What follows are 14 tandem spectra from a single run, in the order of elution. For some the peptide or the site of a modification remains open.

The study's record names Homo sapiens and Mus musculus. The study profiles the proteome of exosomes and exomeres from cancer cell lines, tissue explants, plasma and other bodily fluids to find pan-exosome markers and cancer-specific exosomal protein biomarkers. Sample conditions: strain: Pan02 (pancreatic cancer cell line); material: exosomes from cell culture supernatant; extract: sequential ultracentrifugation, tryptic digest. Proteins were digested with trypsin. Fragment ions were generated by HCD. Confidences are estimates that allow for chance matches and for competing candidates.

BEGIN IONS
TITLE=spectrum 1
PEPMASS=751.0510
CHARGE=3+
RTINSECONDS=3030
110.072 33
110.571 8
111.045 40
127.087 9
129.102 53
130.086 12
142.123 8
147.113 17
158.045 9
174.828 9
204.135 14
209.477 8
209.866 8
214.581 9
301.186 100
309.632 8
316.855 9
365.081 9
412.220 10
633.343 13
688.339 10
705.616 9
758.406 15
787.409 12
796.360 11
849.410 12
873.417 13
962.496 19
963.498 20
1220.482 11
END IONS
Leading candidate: IPRHEVTEISNTDVETQPGK selected as M+1 - 0.90
Chemical formula: C95H156N28O35
Calculated monoisotopic mass: 2249.1288 Da
Bonds covered: 7 of 19
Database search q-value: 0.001
Species: Mus musculus
Peak labels:
- H immonium, 110.072
- y(1)-H2O, 129.102
- y(1)-NH3, 130.086
- y(1), 147.113
- y(2), 204.135
- y(3), 301.186
- y(4)-NH3, 412.220
- b(5), 633.343
- y(7), 758.406
- b(14)-H2O 2+, 787.409
- y(8), 873.417
- b(8), 962.496
- b(8) iso1, 963.498

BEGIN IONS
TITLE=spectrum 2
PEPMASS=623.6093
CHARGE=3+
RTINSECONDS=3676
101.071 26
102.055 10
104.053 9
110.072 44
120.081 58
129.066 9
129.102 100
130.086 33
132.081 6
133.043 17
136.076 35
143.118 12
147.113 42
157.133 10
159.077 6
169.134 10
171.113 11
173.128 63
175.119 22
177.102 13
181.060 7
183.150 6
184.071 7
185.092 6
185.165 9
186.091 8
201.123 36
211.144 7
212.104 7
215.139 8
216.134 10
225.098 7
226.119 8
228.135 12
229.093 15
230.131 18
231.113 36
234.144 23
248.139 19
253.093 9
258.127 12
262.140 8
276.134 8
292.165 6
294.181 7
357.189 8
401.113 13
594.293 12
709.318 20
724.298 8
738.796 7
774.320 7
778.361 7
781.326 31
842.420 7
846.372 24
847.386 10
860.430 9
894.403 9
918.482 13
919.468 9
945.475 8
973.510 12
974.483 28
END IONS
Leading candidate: QFVQEC(cam)MVHDC(cam)SLSK selected as M+1 - 0.90
Chemical formula: C77H122N22O26S3
Calculated monoisotopic mass: 1866.8063 Da
Bonds covered: 6 of 14
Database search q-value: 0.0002
Species: Mus musculus
Peak labels:
- a(1), 101.071
- E immonium, 102.055
- M immonium, 104.053
- H immonium, 110.072
- F immonium, 120.081
- y(1)-H2O, 129.102
- y(1)-NH3, 130.086
- C(cam) immonium, 133.043
- y(1), 147.113
- y(2)-H2O, 216.134
- y(2), 234.144
- a(2), 248.139
- b(2)-H2O, 258.127
- b(2), 276.134
- b(3)-H2O, 357.189
- y(5), 594.293
- y(6), 709.318
- y(12)-NH3 2+, 738.796
- b(6)-H2O, 774.320
- y(7), 846.372

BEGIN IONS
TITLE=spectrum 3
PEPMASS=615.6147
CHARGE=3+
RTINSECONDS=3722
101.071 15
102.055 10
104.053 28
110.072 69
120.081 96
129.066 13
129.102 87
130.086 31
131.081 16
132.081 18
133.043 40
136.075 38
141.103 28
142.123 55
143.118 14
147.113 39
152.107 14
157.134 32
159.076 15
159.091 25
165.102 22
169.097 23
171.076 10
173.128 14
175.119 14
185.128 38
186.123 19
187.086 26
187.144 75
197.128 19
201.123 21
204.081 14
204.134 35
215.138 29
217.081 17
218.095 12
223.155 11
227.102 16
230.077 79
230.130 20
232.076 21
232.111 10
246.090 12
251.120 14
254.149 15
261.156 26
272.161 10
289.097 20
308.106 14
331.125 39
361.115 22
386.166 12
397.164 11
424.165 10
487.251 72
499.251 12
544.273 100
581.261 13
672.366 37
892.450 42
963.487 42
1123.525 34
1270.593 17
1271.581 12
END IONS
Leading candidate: ITDNMFC(cam)AGYK(cam)PGEGK - 0.45; else ITDNMFC(cam)AGYKPGE(cam)GK - 0.30
The doubt is over which residue is modified.
Peak labels for the leading candidate:
- E immonium, 102.055
- M immonium, 104.053
- F immonium, 120.081
- y(1)-H2O, 129.102
- y(1)-NH3, 130.086
- C(cam) immonium, 133.043
- Y immonium, 136.075
- y(1), 147.113
- y(2)-H2O, 186.123
- y(4)-NH3 2+, 187.086
- a(2), 187.144
- b(2)-H2O, 197.128
- y(2), 204.134
- b(2), 215.138
- int. C(cam)AG, 289.097
- int. TDN, 331.125
- int. DNM, 361.115
- y(5), 487.251
- y(6), 672.366
- y(8), 892.450
- y(9), 963.487
- y(10), 1123.525
- y(11), 1270.593

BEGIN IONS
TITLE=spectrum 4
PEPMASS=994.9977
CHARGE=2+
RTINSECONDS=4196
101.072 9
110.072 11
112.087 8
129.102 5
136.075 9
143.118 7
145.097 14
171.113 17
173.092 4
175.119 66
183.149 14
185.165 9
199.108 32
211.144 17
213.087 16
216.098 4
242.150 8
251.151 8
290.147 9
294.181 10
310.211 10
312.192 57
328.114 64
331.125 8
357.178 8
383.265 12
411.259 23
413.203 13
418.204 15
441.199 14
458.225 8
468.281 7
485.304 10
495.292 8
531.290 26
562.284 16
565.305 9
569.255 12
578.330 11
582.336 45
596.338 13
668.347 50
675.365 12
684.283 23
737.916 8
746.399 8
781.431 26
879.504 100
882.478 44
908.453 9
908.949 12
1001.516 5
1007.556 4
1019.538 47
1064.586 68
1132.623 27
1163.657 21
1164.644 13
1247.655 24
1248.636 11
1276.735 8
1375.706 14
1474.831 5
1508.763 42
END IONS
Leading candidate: TAPDDLQDLHTLHLQDR selected as M+1 - 0.99
Chemical formula: C84H134N26O30
Calculated monoisotopic mass: 1986.9759 Da
Bonds covered: 12 of 16
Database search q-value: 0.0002
Species: Mus musculus
Peak labels:
- Q immonium, 101.072
- H immonium, 110.072
- R-NH3 immonium, 112.087
- a(2), 145.097
- b(2), 173.092
- y(1), 175.119
- a(3), 242.150
- y(2), 290.147
- int. PDD, 328.114
- int. DLQ, 357.178
- y(3), 418.204
- int. PDDL, 441.199
- y(4), 531.290
- int. PDDLQ, 569.255
- y(5), 668.347
- int. PDDLQD, 684.283
- y(6), 781.431
- y(7), 882.478
- y(15) 2+, 908.453
- y(15) 2+ iso1, 908.949
- y(8), 1019.538
- y(9), 1132.623
- y(10), 1247.655
- y(11), 1375.706

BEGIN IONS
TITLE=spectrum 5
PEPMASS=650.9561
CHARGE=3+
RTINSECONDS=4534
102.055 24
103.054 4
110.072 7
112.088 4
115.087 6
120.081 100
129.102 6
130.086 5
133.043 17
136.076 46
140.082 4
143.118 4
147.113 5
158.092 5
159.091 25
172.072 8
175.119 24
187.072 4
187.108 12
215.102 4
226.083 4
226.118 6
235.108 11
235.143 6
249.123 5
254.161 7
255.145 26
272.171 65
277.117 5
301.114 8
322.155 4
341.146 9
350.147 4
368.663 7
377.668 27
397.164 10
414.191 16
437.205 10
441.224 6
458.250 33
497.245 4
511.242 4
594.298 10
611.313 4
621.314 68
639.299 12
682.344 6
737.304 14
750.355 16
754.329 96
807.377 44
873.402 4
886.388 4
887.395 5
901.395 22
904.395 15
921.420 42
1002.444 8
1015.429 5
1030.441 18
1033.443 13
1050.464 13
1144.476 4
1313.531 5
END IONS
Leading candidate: no reliable match

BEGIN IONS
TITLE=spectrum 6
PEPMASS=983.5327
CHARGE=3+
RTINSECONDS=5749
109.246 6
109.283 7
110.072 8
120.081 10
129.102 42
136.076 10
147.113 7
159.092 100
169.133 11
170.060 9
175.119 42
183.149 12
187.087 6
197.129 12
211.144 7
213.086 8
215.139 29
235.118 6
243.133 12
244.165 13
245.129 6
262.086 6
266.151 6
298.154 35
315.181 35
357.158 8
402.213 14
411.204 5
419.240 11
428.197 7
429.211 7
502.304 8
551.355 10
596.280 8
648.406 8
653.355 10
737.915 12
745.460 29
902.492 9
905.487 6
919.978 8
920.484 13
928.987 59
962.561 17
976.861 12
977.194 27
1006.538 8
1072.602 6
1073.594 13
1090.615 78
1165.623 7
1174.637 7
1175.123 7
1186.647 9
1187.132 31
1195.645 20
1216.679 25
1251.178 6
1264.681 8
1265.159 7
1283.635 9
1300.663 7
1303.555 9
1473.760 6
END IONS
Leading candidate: EIWKPLAEAYRDRLDQPVIPHPFR selected as M+2 - 0.90
Chemical formula: C137H208N38O35
Calculated monoisotopic mass: 2945.5664 Da
Bonds covered: 9 of 23
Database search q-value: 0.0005
Peak labels:
- H immonium, 110.072
- F immonium, 120.081
- Y immonium, 136.076
- W immonium, 159.092
- int. PV-CO, 169.133
- y(1), 175.119
- int. PL-CO, 183.149
- int. PV, 197.129
- int. PL, 211.144
- a(2), 215.139
- int. PH, 235.118
- b(2), 243.133
- int. PF, 245.129
- int. WK, 315.181
- y(3)-NH3, 402.213
- b(3)-H2O, 411.204
- y(3), 419.240
- b(3), 429.211
- y(5), 653.355
- y(12) 2+, 737.915
- b(15)-H2O 2+, 919.978
- b(15)-NH3 2+, 920.484
- b(15) 2+, 928.987
- y(8), 962.561
- prec-H2O 3+, 976.861
- prec-NH3 3+, 977.194
- y(9)-NH3, 1073.594
- y(9), 1090.615
- y(20)-H2O 2+, 1186.647
- b(20)-H2O 2+, 1187.132
- y(20) 2+, 1195.645
- y(21)-NH3 2+, 1251.178
- b(21) 2+, 1264.681

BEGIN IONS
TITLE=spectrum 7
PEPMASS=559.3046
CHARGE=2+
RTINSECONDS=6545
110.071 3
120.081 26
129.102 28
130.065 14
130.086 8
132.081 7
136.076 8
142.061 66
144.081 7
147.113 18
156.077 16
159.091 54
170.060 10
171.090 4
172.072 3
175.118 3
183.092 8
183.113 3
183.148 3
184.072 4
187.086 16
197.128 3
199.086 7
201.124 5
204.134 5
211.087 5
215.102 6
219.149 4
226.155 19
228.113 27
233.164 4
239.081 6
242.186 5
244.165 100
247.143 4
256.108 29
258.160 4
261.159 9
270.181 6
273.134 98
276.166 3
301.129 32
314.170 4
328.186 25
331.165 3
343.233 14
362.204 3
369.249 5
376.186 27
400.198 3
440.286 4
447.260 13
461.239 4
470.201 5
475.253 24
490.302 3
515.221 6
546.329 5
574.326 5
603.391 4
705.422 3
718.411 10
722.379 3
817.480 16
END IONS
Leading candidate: (cam)-GWVDLFVPK - 0.70
Peak labels:
- F immonium, 120.081
- y(1)-H2O, 129.102
- y(1)-NH3, 130.086
- y(1), 147.113
- W immonium, 159.091
- int. VP, 197.128
- int. VD, 215.102
- int. FV-CO, 219.149
- y(2)-H2O, 226.155
- int. LF-CO, 233.164
- y(2), 244.165
- int. FV, 247.143
- int. LF, 261.159
- a(2), 273.134
- b(2), 301.129
- int. VDL, 328.186
- y(3), 343.233
- int. DLF, 376.186
- b(3), 400.198
- int. VDLF, 475.253
- y(4), 490.302
- b(4), 515.221
- y(5), 603.391
- y(6), 718.411
- y(7), 817.480

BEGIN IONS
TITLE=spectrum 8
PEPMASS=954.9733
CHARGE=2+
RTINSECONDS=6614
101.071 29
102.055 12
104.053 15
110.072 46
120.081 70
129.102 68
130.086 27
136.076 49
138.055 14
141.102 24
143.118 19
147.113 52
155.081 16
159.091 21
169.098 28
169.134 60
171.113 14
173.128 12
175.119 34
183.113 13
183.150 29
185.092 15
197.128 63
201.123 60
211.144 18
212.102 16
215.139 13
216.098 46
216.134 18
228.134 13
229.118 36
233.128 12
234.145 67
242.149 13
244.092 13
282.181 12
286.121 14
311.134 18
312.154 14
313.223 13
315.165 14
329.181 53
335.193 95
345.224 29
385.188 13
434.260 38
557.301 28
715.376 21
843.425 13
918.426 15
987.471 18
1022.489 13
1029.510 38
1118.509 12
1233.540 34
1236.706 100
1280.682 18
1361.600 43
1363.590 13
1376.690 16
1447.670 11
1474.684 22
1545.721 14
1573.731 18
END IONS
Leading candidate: DLEGTIRSDMDQIVTSK selected as M+1 - 0.99
Chemical formula: C78H134N22O31S
Calculated monoisotopic mass: 1906.9306 Da
Bonds covered: 9 of 16
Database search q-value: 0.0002
Species: Mus musculus
Peak labels:
- Q immonium, 101.071
- E immonium, 102.055
- M immonium, 104.053
- y(1)-H2O, 129.102
- y(1)-NH3, 130.086
- y(1), 147.113
- a(2), 201.123
- y(2)-H2O, 216.134
- b(2), 229.118
- y(2), 234.145
- y(3), 335.193
- y(4), 434.260
- b(9), 987.471
- b(10), 1118.509
- b(11), 1233.540
- b(12), 1361.600
- b(13), 1474.684

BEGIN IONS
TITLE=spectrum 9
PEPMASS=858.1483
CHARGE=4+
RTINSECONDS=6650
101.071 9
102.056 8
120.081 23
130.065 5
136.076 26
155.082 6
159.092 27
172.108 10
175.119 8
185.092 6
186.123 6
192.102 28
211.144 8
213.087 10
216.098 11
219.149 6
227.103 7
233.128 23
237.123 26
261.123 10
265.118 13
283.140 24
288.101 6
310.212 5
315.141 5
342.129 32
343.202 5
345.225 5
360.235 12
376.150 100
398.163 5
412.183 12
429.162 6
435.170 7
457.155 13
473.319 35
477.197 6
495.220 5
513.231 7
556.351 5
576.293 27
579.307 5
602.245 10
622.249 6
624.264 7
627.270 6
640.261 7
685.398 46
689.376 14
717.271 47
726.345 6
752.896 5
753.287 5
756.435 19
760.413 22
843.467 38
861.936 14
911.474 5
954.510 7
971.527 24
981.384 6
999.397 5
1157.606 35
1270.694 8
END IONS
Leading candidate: YTPYDPEDPGQETNVSMSFIWQSAPDIGRK selected as M+1 - 0.85
Chemical formula: C152H222N38O51S
Calculated monoisotopic mass: 3427.5667 Da
Bonds covered: 14 of 29
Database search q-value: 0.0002
Peak labels:
- Q immonium, 101.071
- E immonium, 102.056
- F immonium, 120.081
- Y immonium, 136.076
- int. PG, 155.082
- W immonium, 159.092
- y(3)-NH3 2+, 172.108
- int. DP-CO, 185.092
- int. DP, 213.087
- int. TN, 216.098
- int. PE, 227.103
- int. PY-CO, 233.128
- a(2), 237.123
- int. PY, 261.123
- b(2), 265.118
- int. PGQ, 283.140
- int. DPE, 342.129
- y(6) 2+, 343.202
- y(3), 360.235
- int. PYD, 376.150
- int. PGQE, 412.183
- int. DPED, 457.155
- y(4), 473.319
- int. TPYD, 477.197
- int. PGQET, 513.231
- y(10) 2+, 579.307
- int. PYDPE, 602.245
- b(5)-H2O, 622.249
- int. PEDPGQ, 624.264
- int. PGQETN, 627.270
- b(5), 640.261
- y(6), 685.398
- int. PYDPED, 717.271
- y(13) 2+, 752.896
- y(7), 756.435
- y(8), 843.467
- y(15) 2+, 861.936
- y(16) 2+, 911.474
- y(9), 971.527
- b(8), 981.384
- y(10), 1157.606
- y(11), 1270.694

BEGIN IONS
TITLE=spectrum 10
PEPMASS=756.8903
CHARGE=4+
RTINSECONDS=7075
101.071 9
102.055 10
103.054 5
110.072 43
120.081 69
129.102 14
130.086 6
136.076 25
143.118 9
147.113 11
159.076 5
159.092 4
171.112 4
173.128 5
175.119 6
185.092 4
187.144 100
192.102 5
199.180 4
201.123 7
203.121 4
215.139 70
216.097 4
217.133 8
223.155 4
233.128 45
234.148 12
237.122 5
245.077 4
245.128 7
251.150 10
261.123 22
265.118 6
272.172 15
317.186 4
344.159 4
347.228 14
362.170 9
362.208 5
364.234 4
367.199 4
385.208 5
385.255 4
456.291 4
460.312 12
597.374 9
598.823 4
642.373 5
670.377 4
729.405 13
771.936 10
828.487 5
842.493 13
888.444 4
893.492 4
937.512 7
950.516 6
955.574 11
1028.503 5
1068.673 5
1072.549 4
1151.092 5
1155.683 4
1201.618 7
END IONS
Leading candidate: TLFPYTGTNEDELTFREGEIIHLISK selected as M+1 - 0.90
Chemical formula: C137H211N33O44
Calculated monoisotopic mass: 3022.5288 Da
Bonds covered: 12 of 25
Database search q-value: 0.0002
Species: Mus musculus
Peak labels:
- E immonium, 102.055
- H immonium, 110.072
- F immonium, 120.081
- y(1)-H2O, 129.102
- y(1)-NH3, 130.086
- Y immonium, 136.076
- y(1), 147.113
- int. TG, 159.076
- int. IS-CO, 173.128
- a(2), 187.144
- int. IS, 201.123
- b(2), 215.139
- int. TN, 216.097
- int. FP-CO, 217.133
- int. IH-CO, 223.155
- int. PY-CO, 233.128
- y(2), 234.148
- int. YT-CO, 237.122
- int. ED, 245.077
- int. FP, 245.128
- int. IH, 251.150
- int. PY, 261.123
- int. YT, 265.118
- int. PYT-H2O, 344.159
- y(3), 347.228
- int. PYT, 362.170
- b(3), 362.208
- int. IIH, 364.234
- y(4), 460.312
- y(5), 597.374
- y(13) 2+, 771.936
- y(14) 2+, 828.487
- y(16) 2+, 950.516
- y(20) 2+, 1151.092
- y(21) 2+, 1201.618

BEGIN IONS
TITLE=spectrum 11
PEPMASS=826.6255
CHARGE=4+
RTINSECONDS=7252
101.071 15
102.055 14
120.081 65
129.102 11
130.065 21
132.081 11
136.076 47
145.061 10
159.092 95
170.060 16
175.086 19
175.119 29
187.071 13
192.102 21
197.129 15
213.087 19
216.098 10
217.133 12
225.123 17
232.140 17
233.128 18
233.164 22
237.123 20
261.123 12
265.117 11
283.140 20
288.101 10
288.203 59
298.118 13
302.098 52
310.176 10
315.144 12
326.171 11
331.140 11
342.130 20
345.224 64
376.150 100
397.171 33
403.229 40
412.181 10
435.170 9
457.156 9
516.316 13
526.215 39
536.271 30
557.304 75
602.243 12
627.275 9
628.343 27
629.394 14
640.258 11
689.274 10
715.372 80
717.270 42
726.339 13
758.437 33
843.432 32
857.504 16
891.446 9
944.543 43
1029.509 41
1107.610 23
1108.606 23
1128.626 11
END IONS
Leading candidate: YTPYDPEDPGQETNVSMSFIWQSAPDIGR selected as M+3 - 0.80; else YTPYDPEDPGQETN(deam)VSMSFIWQSAPDIGR selected as M+2 - 0.10
A deamidated peptide is hard to tell from a heavier isotope of the unmodified one.
Peak labels for the leading candidate:
- Q immonium, 101.071
- E immonium, 102.055
- F immonium, 120.081
- Y immonium, 136.076
- W immonium, 159.092
- y(1), 175.119
- y(2), 232.140
- a(2), 237.123
- b(2), 265.117
- int. PGQ, 283.140
- int. PDI, 326.171
- int. DPE, 342.130
- y(3), 345.224
- int. PYD, 376.150
- int. PGQE, 412.181
- int. DPED, 457.156
- y(5), 557.304
- int. PYDPE, 602.243
- int. PGQETN, 627.275
- y(6), 628.343
- b(5), 640.258
- y(7), 715.372
- int. PYDPED, 717.270
- y(8), 843.432
- y(9), 1029.509

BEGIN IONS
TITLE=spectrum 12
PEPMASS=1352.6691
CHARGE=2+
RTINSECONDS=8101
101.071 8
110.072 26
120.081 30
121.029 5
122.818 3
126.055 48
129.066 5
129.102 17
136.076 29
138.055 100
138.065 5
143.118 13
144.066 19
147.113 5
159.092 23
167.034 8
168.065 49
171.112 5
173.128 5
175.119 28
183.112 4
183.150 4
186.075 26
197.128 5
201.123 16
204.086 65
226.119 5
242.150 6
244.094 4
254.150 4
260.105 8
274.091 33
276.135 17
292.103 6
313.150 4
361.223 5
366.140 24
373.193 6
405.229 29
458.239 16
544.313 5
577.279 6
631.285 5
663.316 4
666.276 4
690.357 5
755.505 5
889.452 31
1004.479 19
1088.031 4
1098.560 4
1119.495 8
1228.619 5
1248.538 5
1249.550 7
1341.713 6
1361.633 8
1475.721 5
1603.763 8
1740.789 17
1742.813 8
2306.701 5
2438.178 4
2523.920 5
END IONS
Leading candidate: FAGLSLMQLHELLEDDAQLGDMVR selected as M+3 - 0.98
Chemical formula: C117H189N31O38S2
Calculated monoisotopic mass: 2700.3251 Da
Bonds covered: 12 of 23
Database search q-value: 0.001
Species: Mus musculus
Peak labels:
- Q immonium, 101.071
- H immonium, 110.072
- F immonium, 120.081
- y(1), 175.119
- int. AGL, 242.150
- b(3), 276.135
- y(3), 405.229
- b(5)-H2O, 458.239
- y(5), 577.279
- y(6), 690.357
- y(8), 889.452
- y(9), 1004.479
- b(10), 1098.560
- y(10), 1119.495
- y(11), 1248.538
- y(11) iso1, 1249.550
- y(12), 1361.633
- y(14), 1603.763
- y(15), 1740.789

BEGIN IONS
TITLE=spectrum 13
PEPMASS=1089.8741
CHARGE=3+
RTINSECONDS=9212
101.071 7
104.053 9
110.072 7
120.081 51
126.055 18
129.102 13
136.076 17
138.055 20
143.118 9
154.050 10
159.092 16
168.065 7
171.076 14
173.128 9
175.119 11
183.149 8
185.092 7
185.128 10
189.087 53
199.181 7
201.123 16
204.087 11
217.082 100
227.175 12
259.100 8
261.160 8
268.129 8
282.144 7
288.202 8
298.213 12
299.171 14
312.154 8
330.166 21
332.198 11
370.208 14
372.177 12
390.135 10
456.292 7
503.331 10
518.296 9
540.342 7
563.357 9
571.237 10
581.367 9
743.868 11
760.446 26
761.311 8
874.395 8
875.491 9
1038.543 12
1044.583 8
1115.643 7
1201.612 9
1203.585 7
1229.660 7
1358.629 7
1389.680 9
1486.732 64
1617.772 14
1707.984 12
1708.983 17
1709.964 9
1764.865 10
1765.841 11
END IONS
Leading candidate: SELSGNMEELILALFMPSTYYDAWSLRK selected as M+3 - 0.85
Chemical formula: C148H226N34O45S2
Calculated monoisotopic mass: 3263.5883 Da
Bonds covered: 8 of 27
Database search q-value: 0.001
Species: Mus musculus
Peak labels:
- M immonium, 104.053
- F immonium, 120.081
- y(1)-H2O, 129.102
- Y immonium, 136.076
- W immonium, 159.092
- int. LS-CO, 173.128
- int. PS, 185.092
- int. LA, 185.128
- a(2), 189.087
- int. LI-CO, 199.181
- int. LS, 201.123
- b(2), 217.082
- int. LI, 227.175
- int. LF, 261.160
- int. ILA, 298.213
- b(3)-H2O, 312.154
- b(3), 330.166
- int. ALF, 332.198
- int. EEL, 372.177
- int. MEE, 390.135
- y(4), 503.331
- b(6)-NH3, 571.237
- y(12) 2+, 743.868
- y(6), 760.446
- y(8), 1038.543
- y(11), 1389.680
- y(12), 1486.732
- y(13), 1617.772

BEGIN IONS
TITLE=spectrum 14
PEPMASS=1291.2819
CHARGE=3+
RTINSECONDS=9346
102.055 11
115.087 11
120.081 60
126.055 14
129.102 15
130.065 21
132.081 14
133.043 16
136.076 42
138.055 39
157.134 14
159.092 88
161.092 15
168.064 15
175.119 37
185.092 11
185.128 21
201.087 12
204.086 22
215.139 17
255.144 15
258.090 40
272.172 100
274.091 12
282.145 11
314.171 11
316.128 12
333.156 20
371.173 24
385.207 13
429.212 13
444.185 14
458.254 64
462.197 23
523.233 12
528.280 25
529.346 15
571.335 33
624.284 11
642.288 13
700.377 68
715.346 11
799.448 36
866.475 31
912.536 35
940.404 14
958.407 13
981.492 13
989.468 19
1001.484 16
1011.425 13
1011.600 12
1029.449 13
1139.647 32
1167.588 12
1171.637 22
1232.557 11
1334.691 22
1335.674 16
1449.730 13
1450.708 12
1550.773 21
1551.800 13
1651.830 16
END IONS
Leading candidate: QGFEPPSFVGWFLGWDDNYWSVDPLDRALAELAA selected as M+3 - 0.55; else QGFEPPSFVGWFLGWDDN(deam)YWSVDPLDRALAELAA selected as M+2 - 0.05
A deamidated peptide is hard to tell from a heavier isotope of the unmodified one.
Peak labels for the leading candidate:
- E immonium, 102.055
- F immonium, 120.081
- Y immonium, 136.076
- W immonium, 159.092
- y(2), 161.092
- int. PPS, 282.145
- int. LAE, 314.171
- b(3)-NH3, 316.128
- b(3), 333.156
- y(4)-H2O, 385.207
- int. PPSF, 429.212
- b(4)-H2O, 444.185
- b(4), 462.197
- int. PPSFV, 528.280
- b(9), 989.468
- y(18)-NH3 2+, 1001.484
- b(10)-NH3, 1029.449
- y(11), 1139.647
- b(11), 1232.557